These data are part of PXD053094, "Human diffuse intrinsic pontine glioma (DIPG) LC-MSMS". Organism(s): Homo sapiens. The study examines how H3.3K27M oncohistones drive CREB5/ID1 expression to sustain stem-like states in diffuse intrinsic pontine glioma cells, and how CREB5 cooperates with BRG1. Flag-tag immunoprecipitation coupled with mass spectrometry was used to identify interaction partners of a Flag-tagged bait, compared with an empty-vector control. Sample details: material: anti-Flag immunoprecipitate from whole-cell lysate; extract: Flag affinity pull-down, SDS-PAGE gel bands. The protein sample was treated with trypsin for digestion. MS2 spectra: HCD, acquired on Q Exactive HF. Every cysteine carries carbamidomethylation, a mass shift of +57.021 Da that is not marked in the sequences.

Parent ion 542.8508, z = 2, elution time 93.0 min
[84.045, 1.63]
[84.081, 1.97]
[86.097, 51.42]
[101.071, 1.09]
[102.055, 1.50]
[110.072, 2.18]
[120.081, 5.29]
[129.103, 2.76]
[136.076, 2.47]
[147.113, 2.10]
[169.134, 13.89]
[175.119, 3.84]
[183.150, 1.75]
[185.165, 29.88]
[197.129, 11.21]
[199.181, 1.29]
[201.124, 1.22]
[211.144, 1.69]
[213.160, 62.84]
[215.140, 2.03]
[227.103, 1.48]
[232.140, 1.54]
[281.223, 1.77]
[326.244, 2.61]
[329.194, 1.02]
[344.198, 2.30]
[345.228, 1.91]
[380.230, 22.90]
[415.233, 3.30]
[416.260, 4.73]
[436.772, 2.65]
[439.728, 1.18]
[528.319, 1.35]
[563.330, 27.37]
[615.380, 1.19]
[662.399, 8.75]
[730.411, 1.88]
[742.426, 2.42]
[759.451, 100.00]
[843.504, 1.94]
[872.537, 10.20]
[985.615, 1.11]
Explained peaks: y1 +R (175.119), y2 +G (232.140), y3 +L (345.228), y4 +A (416.260), y5 +F (563.330), y6 +V (662.399), y7 +P (759.451), y7++ (380.230), y8 +I (872.537), y8++ (436.772), y9 +L (985.615), b2 +VL (213.160), b3 +I (326.244), y7-NH3 (742.426), a2 (185.165), int. PV-CO (169.134), int. IP-CO (183.150), int. PV (197.129), int. IP (211.144), int. PVF (344.198), int. PVFA (415.233), int. PVFAL (528.319), imm(L/I) (86.097), imm(F) (120.081)
ID: VLIPVFALGR
Assignment confidence: 99%
Modified residues: none; Elemental formula: C53H89N13O11; Theoretical neutral mass: 1083.6805 Da; Precursor error: +6.1 ppm; Share of listed intensity explained: 92%; Cleavages seen: 9 of 9; Protein: Integrator complex subunit 11 (INTS11, Q5TA45); Organism: Homo sapiens; Measured neutral mass: 1083.687 Da; Residues the ladder does not order: none